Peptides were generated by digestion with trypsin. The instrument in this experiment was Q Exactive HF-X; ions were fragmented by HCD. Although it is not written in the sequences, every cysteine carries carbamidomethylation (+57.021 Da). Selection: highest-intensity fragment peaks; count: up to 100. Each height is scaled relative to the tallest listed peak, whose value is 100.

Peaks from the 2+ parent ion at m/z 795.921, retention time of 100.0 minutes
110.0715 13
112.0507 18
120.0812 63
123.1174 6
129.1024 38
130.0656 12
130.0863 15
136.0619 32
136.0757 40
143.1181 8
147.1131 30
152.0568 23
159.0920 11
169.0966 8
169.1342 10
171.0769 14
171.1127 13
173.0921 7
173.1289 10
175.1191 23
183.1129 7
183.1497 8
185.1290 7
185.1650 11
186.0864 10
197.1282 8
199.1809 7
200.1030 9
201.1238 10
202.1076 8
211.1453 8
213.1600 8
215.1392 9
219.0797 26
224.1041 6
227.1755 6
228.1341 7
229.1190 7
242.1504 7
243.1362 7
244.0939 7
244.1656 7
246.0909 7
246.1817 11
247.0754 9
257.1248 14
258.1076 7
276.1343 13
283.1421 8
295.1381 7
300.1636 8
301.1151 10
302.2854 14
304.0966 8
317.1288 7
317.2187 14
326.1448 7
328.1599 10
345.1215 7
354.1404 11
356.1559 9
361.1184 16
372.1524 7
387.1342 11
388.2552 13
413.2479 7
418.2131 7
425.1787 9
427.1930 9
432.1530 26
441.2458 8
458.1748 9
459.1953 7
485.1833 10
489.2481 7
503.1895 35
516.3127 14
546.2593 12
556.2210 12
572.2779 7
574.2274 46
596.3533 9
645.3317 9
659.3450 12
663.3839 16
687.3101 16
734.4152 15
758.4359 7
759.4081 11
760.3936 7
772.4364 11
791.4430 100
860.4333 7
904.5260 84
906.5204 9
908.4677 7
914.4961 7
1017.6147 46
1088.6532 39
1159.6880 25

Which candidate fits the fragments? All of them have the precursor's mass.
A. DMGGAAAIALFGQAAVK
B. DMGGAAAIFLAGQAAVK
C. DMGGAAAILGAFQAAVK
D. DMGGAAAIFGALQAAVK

Answer: C
Number of matched b and y ions: 16 for A, 16 for B, 19 for C and 16 for D.

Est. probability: 0.99
Assignments: 791.4430: y8 | 904.5260: y9 | 120.0812: immonium F | 574.2274: b7 | 1017.6147: y10 | 1088.6532: y11 | 129.1024: y1-H2O | 503.1895: b6 | 147.1131: y1 | 432.1530: b5 | 219.0797: a2 | 1159.6880: y12 | 687.3101: b8 | 663.3839: y6 | 361.1184: b4 | 130.0863: y1-NH3 | 734.4152: y7 | 516.3127: y5 | 317.2187: y3 | 257.1248: GGAA internal | 276.1343: FQ internal | 388.2552: y4 | 171.1127: LG internal | 556.2210: b7-H2O | 246.1817: y2 | 186.0864: GGA internal | 485.1833: b6-H2O | 200.1030: QA internal | 247.0754: b2 | 304.0966: b3 | 143.1181: LG-CO internal | 199.1809: IL-CO internal | 185.1290: AI internal | 317.1288: MGGA internal | 242.1504: LGA internal | 246.0909: MGG internal | 227.1755: IL internal